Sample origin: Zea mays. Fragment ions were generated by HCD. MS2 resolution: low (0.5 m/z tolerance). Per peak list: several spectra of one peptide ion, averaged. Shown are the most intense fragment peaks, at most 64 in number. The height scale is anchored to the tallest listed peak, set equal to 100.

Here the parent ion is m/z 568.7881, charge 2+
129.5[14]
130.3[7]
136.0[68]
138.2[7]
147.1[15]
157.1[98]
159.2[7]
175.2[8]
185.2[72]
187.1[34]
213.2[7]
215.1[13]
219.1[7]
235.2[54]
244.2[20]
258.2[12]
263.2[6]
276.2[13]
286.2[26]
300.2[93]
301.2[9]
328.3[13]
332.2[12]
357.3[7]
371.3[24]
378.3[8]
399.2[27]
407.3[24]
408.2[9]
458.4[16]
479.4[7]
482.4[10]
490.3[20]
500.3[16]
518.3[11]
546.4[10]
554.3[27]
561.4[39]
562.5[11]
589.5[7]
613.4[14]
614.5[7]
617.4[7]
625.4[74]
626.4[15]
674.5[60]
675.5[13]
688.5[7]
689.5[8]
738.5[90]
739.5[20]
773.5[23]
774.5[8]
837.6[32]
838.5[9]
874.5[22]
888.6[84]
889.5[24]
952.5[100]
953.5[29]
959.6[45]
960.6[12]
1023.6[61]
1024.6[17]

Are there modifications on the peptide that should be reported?
Yes. To report: oxidation on M7.

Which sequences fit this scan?
IADVLAM[Oxidation]MEK (probable) or IADVLAMM[Oxidation]EK (unlikely)

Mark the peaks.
{"y1-NH3": 130.3, "y1": 147.1, "a2": 157.1, "b2": 185.2, "y2-H2O": 258.2, "y2": 276.2, "b3": 300.2, "a4": 371.3, "b4": 399.2, "y3": 407.3, "y3 iso1": 408.2, "y4": 554.3, "y5": 625.4, "y5 iso1": 626.4, "y6": 738.5, "y6 iso1": 739.5, "y7": 837.6, "y7 iso1": 838.5, "y8": 952.5, "y8 iso1": 953.5, "y9": 1023.6, "y9 iso1": 1024.6}